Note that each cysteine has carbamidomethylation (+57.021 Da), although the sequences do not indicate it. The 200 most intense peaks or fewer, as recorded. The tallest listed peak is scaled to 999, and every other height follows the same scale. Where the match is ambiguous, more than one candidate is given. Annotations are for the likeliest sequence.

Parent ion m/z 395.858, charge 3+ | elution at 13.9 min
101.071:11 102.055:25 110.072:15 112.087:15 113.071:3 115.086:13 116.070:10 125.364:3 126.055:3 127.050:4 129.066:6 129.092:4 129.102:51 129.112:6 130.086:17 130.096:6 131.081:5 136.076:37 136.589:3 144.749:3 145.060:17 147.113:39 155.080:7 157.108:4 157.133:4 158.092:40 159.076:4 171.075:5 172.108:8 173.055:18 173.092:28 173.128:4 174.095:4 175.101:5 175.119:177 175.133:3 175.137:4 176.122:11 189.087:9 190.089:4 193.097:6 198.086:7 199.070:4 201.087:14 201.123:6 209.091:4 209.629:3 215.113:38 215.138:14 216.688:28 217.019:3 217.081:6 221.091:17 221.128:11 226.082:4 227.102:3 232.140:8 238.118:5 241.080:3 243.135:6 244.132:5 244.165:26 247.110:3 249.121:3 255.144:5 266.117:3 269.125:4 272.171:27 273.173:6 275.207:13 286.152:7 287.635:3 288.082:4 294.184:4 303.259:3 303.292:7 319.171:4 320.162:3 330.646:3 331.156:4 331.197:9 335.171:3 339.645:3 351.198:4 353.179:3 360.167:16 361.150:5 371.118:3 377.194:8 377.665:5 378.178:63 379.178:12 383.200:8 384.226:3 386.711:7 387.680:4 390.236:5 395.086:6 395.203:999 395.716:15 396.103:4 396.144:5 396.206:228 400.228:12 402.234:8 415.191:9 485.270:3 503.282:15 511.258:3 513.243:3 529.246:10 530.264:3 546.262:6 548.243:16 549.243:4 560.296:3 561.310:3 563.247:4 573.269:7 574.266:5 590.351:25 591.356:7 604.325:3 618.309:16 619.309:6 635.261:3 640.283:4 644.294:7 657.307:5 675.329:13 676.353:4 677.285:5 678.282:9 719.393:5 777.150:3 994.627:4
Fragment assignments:
m/z 175.119: y1 +R
m/z 272.171: y2 +P
m/z 136.589: y2 2+
m/z 400.228: y3 +Q
m/z 286.152: b2 +RE
m/z 415.191: b3 +E
m/z 529.246: b4 +N
m/z 657.307: b5 +Q
m/z 157.108: y1-H2O
m/z 158.092: y1-NH3
m/z 255.144: y2-NH3
m/z 383.200: y3-NH3
m/z 511.258: y4-H2O
m/z 320.162: y5-H2O 2+
m/z 269.125: b2-NH3
m/z 129.112: a1
m/z 101.071: Imm-Q
m/z 102.055: Imm-E
m/z 112.087: Imm-R-NH3
m/z 176.122: y1 isotope
m/z 273.173: y2 isotope
Likeliest peptide: REENQEQPR, probability 0.99
Modified residues: none
Chemical formula: C46H76N18O19
Theoretical neutral mass: 1184.5534 Da
Share of listed intensity explained: 15%
Bonds covered: 7 of 8
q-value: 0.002
Taxon: Homo sapiens
Precursor neutral mass: 1184.552 Da
Order not fixed by the main ion series: R1-E2

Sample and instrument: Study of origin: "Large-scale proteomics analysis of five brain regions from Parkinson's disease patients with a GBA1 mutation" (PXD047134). Sample source (organism): Homo sapiens. Experimental condition: material: brain tissue; clinical group: idiopathic Parkinson's disease. The protein sample was treated with trypsin for digestion. MS2 spectra: HCD, acquired on Q Exactive HF.